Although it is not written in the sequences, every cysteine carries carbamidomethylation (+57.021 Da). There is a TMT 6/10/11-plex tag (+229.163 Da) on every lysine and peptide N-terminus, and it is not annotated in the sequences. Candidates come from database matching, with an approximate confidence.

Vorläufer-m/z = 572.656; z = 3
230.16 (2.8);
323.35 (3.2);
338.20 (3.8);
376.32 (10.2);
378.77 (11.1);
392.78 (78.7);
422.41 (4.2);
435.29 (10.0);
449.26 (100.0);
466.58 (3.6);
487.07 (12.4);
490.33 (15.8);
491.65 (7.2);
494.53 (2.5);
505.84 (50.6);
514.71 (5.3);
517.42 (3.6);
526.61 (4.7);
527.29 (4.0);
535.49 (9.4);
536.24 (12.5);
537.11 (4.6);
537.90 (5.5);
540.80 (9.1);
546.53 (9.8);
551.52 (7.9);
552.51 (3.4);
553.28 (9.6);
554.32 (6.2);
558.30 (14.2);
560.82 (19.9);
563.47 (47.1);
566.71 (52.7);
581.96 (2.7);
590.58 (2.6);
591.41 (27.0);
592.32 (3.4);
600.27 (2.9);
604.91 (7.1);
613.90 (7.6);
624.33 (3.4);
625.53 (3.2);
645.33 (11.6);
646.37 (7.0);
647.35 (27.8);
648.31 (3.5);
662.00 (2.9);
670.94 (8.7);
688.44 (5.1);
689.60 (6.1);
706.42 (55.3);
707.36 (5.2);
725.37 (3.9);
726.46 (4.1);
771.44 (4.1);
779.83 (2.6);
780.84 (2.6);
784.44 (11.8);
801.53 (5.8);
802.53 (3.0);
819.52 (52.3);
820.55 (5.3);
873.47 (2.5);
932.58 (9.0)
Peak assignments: 376.32 y1, 490.33 y2, 591.41 y3, 706.42 y4, 819.52 y5, 932.58 y6, 535.49 y7^2+, 647.35 b4, 784.44 b5, 392.78 b5^2+, 449.26 b6^2+, 505.84 b7^2+, 563.47 b8^2+, 613.90 b9^2+, 670.94 b10^2+, 688.44 y4-H2O, 801.53 y5-H2O, 566.71 precursor-H2O^3+, 592.32 y3 M+1, 648.31 b4 M+1, 707.36 y4 M+1, 802.53 y5-H2O M+1, 820.55 y5 M+1
Match: SMAQHLIDTNK (0.99)
Intensity explained: 70% | Bonds covered: 7 of 10 | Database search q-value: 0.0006 | Protein: Dedicator of cytokinesis protein 10 (DOCK10, Q96BY6) | Observed mass: 1714.946 Da

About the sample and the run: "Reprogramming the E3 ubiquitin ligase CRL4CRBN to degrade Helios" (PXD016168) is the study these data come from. The material is from Homo sapiens. Conditions of this sample: run type: fraction series; strain: Jurkat; material: cells; health: T-cell acute lymphoblastic leukemia cell line; time: 4 hours; tmt channels: vehicle (DMSO) x3, ALV1 1 µM, ALV2 1 µM; fraction: 9. Digestion enzyme: trypsin. How were the spectra acquired? On Orbitrap Fusion Lumos, using CID. The fragment scans are low resolution (about ±0.5 m/z).